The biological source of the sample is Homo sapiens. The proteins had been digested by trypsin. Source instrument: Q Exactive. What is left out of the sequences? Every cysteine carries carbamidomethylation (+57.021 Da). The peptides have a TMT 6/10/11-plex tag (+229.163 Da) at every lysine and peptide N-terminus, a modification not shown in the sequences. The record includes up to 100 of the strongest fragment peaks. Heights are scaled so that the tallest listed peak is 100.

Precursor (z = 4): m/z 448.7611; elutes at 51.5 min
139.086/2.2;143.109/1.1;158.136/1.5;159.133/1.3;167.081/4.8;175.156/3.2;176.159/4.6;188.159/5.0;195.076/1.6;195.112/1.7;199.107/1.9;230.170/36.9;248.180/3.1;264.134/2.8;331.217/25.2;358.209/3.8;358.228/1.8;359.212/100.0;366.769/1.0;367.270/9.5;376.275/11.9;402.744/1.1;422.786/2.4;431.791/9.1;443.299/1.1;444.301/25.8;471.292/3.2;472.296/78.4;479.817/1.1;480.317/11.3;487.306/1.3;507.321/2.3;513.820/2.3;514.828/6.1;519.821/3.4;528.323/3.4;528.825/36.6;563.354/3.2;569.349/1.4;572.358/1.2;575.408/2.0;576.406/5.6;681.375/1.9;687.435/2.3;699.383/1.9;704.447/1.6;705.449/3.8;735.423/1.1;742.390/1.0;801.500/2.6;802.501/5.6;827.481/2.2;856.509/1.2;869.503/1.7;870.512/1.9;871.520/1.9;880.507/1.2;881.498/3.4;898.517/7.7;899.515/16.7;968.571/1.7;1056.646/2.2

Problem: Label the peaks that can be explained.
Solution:
  376.275 y1
  367.270 y2 2+
  431.791 y3 2+
  480.317 y4 2+
  359.212 b1
  472.296 b2
  569.349 b3
  422.786 y3-H2O 2+
  514.828 y5-H3PO4 2+
  563.354 y6-H3PO4 2+
  735.423 b5-H3PO4
  331.217 a1
  444.301 a2
  195.112 PP internal
  487.306 EK internal
  230.170 intact tag

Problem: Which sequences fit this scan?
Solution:
1. ELPPS[Phospho]PEKK | 99%

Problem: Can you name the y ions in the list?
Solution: y1, y2, y3 and y4.

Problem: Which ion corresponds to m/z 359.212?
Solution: Peak at m/z 359.212, assigned b1: the first residue (E), charge 1+.

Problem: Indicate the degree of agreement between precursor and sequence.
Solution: Calculation gives m/z 448.7611, hence an error of +0.1 ppm.